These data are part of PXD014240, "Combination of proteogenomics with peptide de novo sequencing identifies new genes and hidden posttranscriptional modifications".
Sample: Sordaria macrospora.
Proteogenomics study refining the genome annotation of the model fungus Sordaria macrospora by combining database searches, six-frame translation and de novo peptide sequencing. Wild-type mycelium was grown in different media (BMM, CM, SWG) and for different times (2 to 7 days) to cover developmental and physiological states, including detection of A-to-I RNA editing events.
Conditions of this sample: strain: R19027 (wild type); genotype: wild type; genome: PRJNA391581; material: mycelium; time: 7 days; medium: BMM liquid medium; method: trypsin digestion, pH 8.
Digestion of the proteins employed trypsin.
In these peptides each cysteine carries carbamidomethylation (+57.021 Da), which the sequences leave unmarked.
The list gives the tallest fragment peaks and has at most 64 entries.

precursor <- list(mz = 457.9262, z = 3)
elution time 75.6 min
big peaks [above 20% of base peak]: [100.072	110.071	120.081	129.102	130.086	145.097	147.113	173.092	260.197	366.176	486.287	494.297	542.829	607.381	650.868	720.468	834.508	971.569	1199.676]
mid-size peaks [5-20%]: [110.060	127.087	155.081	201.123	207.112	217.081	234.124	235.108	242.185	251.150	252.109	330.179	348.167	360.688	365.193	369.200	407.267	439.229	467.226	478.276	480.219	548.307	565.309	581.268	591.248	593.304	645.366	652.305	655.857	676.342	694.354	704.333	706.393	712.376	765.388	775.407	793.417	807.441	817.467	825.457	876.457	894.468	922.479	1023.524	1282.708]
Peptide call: ATDLHNLLSFLK (prob. 99%)
Modifications: none | Formula: C63H102N16O18 | Protein match: AB hydrolase-1 domain-containing protein (SMACR_09322, A0A8S8ZMF7) | Location: 220-231 | Protein's organism: Sordaria macrospora | Observed mass: 1370.757 Da | Specificity: one end was not made by the enzyme
Annotated peaks: 110.071 imm. H; 120.081 imm. F; 129.102 y1-H2O+; 130.086 y1-NH3+; 145.097 a2+; 147.113 y1+; 155.081 b2-H2O+; 173.092 b2+; 201.123 int. LS; 207.112 int. SF-CO; 217.081 int. TD; 235.108 int. SF; 242.185 y2-H2O+; 251.150 int. LH; 252.109 int. HN; 260.197 y2+; 365.193 int. LHN; 366.176 int. DLH; 407.267 y3+; 467.226 int. TDLH; 478.276 int. LHNL; 480.219 int. DLHN; 486.287 y8++; 494.297 y4+; 542.829 y9++; 607.381 y5+; 650.868 y11++; 652.305 b6+; 720.468 y6+; 765.388 b7+; 834.508 y7+; 971.569 y8+; 1199.676 y10+; 1282.708 y11-H2O+